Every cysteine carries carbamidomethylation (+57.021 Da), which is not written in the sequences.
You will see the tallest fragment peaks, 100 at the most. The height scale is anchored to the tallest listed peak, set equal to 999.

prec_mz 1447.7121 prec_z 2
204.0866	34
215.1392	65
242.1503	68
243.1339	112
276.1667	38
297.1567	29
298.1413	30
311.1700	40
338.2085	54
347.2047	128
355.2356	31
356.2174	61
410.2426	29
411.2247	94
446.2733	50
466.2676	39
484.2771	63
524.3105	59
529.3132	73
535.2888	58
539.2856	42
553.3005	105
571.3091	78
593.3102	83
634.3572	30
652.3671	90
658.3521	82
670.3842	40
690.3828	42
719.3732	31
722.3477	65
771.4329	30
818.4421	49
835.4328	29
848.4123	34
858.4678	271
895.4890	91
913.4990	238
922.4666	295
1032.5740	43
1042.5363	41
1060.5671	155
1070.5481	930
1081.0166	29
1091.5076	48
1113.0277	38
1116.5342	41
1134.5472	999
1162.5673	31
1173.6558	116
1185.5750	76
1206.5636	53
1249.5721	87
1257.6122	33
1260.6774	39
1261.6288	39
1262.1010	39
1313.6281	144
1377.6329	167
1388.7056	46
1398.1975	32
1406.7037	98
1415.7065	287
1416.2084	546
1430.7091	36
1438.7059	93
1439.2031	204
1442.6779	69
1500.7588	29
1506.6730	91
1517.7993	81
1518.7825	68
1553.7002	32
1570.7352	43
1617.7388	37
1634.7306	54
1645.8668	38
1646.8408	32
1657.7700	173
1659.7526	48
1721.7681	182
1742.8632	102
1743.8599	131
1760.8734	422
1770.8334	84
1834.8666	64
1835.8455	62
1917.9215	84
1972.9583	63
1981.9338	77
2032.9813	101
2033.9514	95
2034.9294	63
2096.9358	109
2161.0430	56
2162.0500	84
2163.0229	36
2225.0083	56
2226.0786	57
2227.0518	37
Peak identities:
m/z 276.1667: y2
m/z 347.2047: y3
m/z 446.2733: y4
m/z 593.3102: y5
m/z 722.3477: y6
m/z 835.4328: y7
m/z 922.4666: y8
m/z 1134.5472: y10
m/z 1249.5721: y11
m/z 1377.6329: y13
m/z 1506.6730: y14
m/z 1634.7306: y15
m/z 1721.7681: y16
m/z 1834.8666: y17
m/z 1981.9338: y18
m/z 2096.9358: y19
m/z 2225.0083: y20
m/z 1113.0277: y20^2
m/z 1162.5673: y21^2
m/z 243.1339: b2
m/z 356.2174: b3
m/z 484.2771: b4
m/z 571.3091: b5
m/z 670.3842: b6
m/z 913.4990: b8
m/z 1060.5671: b9
m/z 1173.6558: b10
m/z 1260.6774: b11
m/z 1517.7993: b13
m/z 1645.8668: b15
m/z 1760.8734: b16
m/z 1972.9583: b18
m/z 529.3132: y5-64
m/z 658.3521: y6-64
m/z 771.4329: y7-64
m/z 858.4678: y8-64
m/z 1070.5481: y10-64
m/z 1116.5342: y10-18
m/z 1185.5750: y11-64
m/z 1313.6281: y13-64
m/z 1442.6779: y14-64
m/z 1570.7352: y15-64
m/z 1657.7700: y16-64
m/z 1917.9215: y18-64
m/z 2161.0430: y20-64
m/z 338.2085: b3-18
m/z 466.2676: b4-18
m/z 553.3005: b5-18
m/z 652.3671: b6-18
m/z 895.4890: b8-18
m/z 1500.7588: b13-17
m/z 1742.8632: b16-18
m/z 1743.8599: b16-17
m/z 215.1392: a2
m/z 1032.5740: a9
m/z 1415.7065: parent-64^2
m/z 1438.7059: parent-18^2
m/z 1439.2031: parent-17^2
m/z 242.1503: IQ internal
m/z 355.2356: LIQ internal
m/z 1416.2084: parent-64^2 iso1
m/z 2162.0500: y20-64 iso1
Top hit: ELIQSVKDFLSQEGADPDSIEM[Oxidation]VATR
How sure: firm, 99%
PTMs: oxidation on M22; Formula: C123H200N32O46S; Mass error: +2.8 ppm; Share of listed intensity explained: 82%; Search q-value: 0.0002; Measured neutral mass: 2893.410 Da; Residues whose order the peaks leave open: E1-L2, G14-A15, P17-D18, T25-R26

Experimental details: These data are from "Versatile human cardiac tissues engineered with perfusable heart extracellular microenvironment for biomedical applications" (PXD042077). The sample is from Sus scrofa domesticus. Sample conditions: material: decellularized heart extracellular matrix hydrogel. Proteins were digested with trypsin. The spectra come from Q Exactive HF, and fragmentation was by HCD.